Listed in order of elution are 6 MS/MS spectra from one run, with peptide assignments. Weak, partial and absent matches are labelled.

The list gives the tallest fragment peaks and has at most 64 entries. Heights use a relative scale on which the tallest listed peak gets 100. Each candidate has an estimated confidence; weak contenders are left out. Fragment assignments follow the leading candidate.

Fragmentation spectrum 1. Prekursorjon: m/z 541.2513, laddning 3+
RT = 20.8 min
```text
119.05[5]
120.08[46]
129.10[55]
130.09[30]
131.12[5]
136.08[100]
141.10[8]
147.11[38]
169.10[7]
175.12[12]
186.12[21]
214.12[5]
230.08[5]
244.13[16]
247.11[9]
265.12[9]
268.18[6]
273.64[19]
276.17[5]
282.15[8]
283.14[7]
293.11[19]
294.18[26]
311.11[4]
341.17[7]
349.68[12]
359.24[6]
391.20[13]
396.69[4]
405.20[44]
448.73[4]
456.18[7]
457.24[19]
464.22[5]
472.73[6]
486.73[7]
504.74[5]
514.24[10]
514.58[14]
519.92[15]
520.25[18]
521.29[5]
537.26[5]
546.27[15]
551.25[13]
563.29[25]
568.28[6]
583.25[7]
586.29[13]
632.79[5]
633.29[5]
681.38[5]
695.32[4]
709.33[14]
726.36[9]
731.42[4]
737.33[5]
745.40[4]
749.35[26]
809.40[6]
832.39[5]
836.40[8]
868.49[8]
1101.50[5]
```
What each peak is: 147.11 = y1 +K; 294.18 = y2 +F; 457.24 = y3 +Y; 586.29 = y4 +E; 563.29 = b4; 282.15 = b4++; 726.36 = b5 +Y; 583.25 = b8++ +M[+31.9898]FE; 129.10 = y1-H2O; 130.09 = y1-NH3; 276.17 = y2-H2O; 568.28 = y4-H2O; 268.18 = b2-NH3; 546.27 = b4-NH3; 273.64 = b4-NH3++; 709.33 = b5-NH3; 265.12 = int. EY-CO; 293.11 = int. EY; 311.11 = int. M[+31.9898]F; 120.08 = Imm-F; 136.08 = Imm-Y
Best match: KRYDYM[+31.9898]FEYFK - strong
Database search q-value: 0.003

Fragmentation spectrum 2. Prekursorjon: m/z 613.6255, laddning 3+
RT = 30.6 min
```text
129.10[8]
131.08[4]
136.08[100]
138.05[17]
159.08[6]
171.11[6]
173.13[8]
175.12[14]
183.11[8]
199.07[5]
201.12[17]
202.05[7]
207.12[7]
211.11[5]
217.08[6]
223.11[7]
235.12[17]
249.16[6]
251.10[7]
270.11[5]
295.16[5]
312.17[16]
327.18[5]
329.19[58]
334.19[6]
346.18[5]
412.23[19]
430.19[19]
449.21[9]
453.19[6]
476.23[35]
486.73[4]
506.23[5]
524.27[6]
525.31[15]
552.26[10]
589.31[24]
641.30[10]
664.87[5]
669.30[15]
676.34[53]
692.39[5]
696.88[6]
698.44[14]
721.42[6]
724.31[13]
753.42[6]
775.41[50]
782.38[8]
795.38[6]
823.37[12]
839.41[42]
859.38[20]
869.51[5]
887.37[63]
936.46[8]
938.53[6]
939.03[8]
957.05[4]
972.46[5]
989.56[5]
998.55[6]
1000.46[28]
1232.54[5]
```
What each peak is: no assignments
Best match: not identified

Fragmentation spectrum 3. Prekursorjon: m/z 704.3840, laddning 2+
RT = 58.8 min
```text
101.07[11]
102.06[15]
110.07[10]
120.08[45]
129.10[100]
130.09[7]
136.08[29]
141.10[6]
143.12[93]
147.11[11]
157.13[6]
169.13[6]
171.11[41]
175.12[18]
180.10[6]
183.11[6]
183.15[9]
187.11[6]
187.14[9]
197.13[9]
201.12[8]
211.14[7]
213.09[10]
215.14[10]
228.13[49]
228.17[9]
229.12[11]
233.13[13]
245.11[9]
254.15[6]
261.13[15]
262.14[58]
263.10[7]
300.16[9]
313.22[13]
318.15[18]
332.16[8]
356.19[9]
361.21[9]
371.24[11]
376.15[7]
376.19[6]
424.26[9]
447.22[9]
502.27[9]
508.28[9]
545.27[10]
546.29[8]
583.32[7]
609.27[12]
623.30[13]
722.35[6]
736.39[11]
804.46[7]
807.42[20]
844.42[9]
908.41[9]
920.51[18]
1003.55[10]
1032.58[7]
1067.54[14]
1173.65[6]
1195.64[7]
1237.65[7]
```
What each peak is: 262.14 = y2 +KD; 361.21 = y3 +V; 508.28 = y4 +F; 623.30 = y5 +D; 736.39 = y6 +I; 807.42 = y7 +A; 920.51 = y8 +L; 1067.54 = y9 +M[+15.9949]; 1237.65 = y11 +GL; 171.11 = b2 +GI; 228.13 = b3 +G; 245.11 = y2-NH3; 1003.55 = y9-CH4SO; 1173.65 = y11-CH4SO; 424.26 = b5-CH4SO; 583.32 = b6-H2O; 143.12 = a2; 201.12 = int. ID-CO; 228.17 = int. VK; 229.12 = int. ID; 233.13 = int. LM[+15.9949]-CO; 261.13 = int. LM[+15.9949]; 263.10 = int. DF; 300.16 = int. AID; 318.15 = int. GLM[+15.9949]; 332.16 = int. M[+15.9949]LA; 376.19 = int. IDF; 447.22 = int. AIDF; 120.08 = Imm-F
Best match: GIGLM[+15.9949]LAIDFVKD - very strong
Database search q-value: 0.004 | Cleavage: one end was not made by the enzyme

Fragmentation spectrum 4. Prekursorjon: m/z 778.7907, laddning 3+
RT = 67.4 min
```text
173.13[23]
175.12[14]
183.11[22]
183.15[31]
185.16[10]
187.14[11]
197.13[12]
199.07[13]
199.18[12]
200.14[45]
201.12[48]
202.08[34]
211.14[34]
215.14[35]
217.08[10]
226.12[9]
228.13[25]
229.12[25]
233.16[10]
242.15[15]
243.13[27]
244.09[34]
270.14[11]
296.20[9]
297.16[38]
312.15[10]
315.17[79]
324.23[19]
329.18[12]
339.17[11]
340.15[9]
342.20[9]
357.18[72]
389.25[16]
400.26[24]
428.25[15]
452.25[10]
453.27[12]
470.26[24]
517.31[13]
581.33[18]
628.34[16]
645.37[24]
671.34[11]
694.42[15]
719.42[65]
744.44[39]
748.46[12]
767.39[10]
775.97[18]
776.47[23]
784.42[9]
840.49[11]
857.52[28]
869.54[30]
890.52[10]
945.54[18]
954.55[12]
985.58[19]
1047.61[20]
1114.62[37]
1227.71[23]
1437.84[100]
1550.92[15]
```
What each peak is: 389.25 = y3 +GK[+57.0215]K; 517.31 = y4 +Q; 645.37 = y5 +Q; 744.44 = y6 +V; 857.52 = y7 +I; 985.58 = y8 +Q; 1114.62 = y9 +E; 1227.71 = y10 +L; 1437.84 = y12 +PL; 719.42 = y12++; 1550.92 = y13 +L; 775.97 = y13++; 201.12 = b2 +IS; 315.17 = b3 +N; 428.25 = b4 +I; 671.34 = b6 +QD; 784.42 = b7 +I; 628.34 = y5-NH3; 840.49 = y7-NH3; 945.54 = y16-NH3++; 183.11 = b2-H2O; 297.16 = b3-H2O; 767.39 = b7-NH3; 173.13 = a2; 400.26 = a4; 183.15 = int. LP-CO; 200.14 = int. NI-CO; 202.08 = int. SN; 211.14 = int. LP; 215.14 = int. LE-CO; 228.13 = int. NI; 229.12 = int. DI; 242.15 = int. IQ; 243.13 = int. LE; 244.09 = int. QD; 324.23 = int. ILP; 342.20 = int. DIL; 357.18 = int. IQD; 453.27 = int. PLLE; 470.26 = int. IQDI; 581.33 = int. PLLEQ; 694.42 = int. PLLEQI; 776.47 = y13++ isotope
Best match: ISNIQDILPLLEQIVQQGK[+57.0215]K - moderate; or ISNIQDILPLLEQIVQQGKK[+57.0215] - very weak
Localization is not certain.

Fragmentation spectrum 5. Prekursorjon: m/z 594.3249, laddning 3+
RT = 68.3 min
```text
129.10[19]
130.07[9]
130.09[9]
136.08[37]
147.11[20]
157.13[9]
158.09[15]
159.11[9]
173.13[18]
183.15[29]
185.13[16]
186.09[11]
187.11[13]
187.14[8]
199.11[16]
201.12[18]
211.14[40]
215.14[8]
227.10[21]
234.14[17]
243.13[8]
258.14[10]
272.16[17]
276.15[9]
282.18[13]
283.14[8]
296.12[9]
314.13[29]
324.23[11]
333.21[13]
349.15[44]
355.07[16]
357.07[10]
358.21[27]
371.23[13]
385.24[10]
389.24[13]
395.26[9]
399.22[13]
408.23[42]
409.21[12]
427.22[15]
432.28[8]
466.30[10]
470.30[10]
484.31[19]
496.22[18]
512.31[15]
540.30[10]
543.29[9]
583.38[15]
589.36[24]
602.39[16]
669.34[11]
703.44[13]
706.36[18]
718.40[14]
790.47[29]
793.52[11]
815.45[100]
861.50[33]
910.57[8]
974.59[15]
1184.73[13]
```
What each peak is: 147.11 = y1 +K; 276.15 = y2 +Q[+0.9840]; 389.24 = y3 +L; 589.36 = y5 +SL; 718.40 = y6 +E; 815.45 = y7 +P; 408.23 = y7++; 186.09 = b2 +NA; 349.15 = b3 +Y; 496.22 = b4 +F; 706.36 = b6 +PL; 129.10 = y1-H2O; 130.09 = y1-NH3; 258.14 = y2-H2O; 371.23 = y3-H2O; 484.31 = y4-H2O; 399.22 = y7-H2O++; 158.09 = a2; 296.12 = int. PES-H2O; 314.13 = int. PES; 358.21 = int. FPL; 427.22 = int. IPES; 540.30 = int. PESLL; 669.34 = int. PESLLQ[+0.9840]; 136.08 = Imm-Y
Best match: NAYFPLFIPESLLQ[+0.9840]K - very strong
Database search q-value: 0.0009

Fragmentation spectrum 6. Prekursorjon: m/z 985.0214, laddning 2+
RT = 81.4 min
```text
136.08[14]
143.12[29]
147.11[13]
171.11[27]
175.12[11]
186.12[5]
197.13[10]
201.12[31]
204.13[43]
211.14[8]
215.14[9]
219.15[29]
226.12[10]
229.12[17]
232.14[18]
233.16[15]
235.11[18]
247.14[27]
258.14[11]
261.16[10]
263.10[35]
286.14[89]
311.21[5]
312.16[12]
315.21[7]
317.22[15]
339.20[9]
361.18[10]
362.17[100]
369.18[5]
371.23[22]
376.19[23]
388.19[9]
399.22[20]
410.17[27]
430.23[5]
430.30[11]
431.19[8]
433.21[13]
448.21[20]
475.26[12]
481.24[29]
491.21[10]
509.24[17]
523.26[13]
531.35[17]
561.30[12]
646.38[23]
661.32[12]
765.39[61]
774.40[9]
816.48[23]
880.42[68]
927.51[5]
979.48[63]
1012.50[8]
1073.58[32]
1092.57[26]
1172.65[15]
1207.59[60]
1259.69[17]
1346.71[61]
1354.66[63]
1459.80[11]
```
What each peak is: 147.11 = y1 +K; 204.13 = y2 +G; 317.22 = y3 +I; 430.30 = y4 +L; 531.35 = y5 +T; 646.38 = y6 +D; 816.48 = y8 +GI; 1073.58 = y10 +EQ; 1172.65 = y11 +V; 1259.69 = y12 +S; 1346.71 = y13 +S; 1459.80 = y14 +I; 247.14 = b2 +VF; 362.17 = b3 +D; 509.24 = b4 +F; 186.12 = y2-H2O; 927.51 = y9-NH3; 219.15 = a2; 481.24 = a4; 286.14 = int. GID; 376.19 = int. DFI; 410.17 = int. FDF; 523.26 = int. FDFI
Best match: VFDFISSVEQGIDTLIGK via the M+1 peak - very strong
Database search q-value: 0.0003

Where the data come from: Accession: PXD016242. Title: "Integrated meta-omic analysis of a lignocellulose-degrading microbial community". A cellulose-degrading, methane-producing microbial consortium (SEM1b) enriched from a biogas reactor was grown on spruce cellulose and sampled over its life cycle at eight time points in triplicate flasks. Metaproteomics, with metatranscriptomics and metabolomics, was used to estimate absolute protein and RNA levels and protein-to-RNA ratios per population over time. The sample: organism: SEM1b microbial consortium (Ruminiclostridium thermocellum, Coprothermobacter proteolyticus, Methanothermobacter thermautotrophicus and others); material: cells from culture; medium: spruce cellulose medium; time: 23 h. The protease here was trypsin. Acquisition: HCD on Q Exactive.